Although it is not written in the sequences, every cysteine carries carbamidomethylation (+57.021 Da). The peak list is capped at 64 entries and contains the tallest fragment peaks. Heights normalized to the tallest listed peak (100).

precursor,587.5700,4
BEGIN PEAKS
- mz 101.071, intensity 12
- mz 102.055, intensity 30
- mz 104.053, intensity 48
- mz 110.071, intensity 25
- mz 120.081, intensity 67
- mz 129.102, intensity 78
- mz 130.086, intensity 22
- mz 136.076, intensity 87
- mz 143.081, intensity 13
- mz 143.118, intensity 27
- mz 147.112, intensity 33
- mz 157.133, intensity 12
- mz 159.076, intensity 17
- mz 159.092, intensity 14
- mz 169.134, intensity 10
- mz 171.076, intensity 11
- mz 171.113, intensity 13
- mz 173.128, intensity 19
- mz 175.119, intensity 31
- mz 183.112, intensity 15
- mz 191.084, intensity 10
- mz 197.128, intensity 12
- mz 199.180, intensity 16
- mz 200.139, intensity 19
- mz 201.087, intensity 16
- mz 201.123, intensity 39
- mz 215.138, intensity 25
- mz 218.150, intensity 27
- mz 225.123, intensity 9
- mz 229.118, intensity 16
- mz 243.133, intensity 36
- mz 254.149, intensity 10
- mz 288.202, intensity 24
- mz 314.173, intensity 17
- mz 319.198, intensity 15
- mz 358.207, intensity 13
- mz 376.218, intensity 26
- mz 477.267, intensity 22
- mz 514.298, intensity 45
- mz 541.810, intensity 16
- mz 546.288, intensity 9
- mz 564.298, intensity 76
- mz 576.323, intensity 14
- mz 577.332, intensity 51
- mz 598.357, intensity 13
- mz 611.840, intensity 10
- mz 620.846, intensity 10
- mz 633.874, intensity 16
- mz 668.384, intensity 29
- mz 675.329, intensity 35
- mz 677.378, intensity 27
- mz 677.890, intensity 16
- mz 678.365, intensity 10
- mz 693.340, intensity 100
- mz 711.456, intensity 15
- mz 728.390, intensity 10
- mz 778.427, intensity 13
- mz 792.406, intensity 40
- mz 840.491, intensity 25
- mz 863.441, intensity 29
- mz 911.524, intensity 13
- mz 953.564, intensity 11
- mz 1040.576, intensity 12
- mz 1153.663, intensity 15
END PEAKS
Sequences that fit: {"ARKELLELEALSMAVESTGTAK": 0.99}
Modifications: none; Monoisotopic mass: 2346.2465 Da; Mass error: +1.9 ppm; Explained intensity: 65%; Backbone bonds with an ion: 16 of 21; Order not shown by the fragments: A1-L5, S12-M13
Matched peaks: y1 at 147.112, y2 at 218.150, y3 at 319.198, y4 at 376.218, y5 at 477.267, y6 at 564.298, y7 at 693.340, y8 at 792.406, y9 at 863.441, b5 at 598.357, b6 at 711.456, b7 at 840.491, b8 at 953.564, b9++ at 541.810, b10 at 1153.663, b10++ at 577.332, b11++ at 633.874, b14++ at 778.427, y1-H2O at 129.102, y1-NH3 at 130.086, y2-H2O at 200.139, y2-NH3 at 201.123, y4-H2O at 358.207, y6-H2O at 546.288, y7-H2O at 675.329, b12-H2O++ at 668.384, internal AV-CO at 143.118, internal TG at 159.076, internal AV at 171.113, internal EA at 201.087, internal EL-CO at 215.138, internal EL-H2O at 225.123, internal VE at 229.118, internal EL at 243.133, internal LEA at 314.173, imm E at 102.055, imm M at 104.053

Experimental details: Origin (species): Homo sapiens. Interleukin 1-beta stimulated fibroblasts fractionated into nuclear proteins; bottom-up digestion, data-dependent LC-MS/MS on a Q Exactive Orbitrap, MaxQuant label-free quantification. The sample: material: fibroblast cells; treatment: interleukin 1-beta; extract: nuclear protein fraction; method: data-dependent LC-MS/MS, Q Exactive, label-free. The peptides result from digestion with trypsin. MS2 fragmentation method: HCD.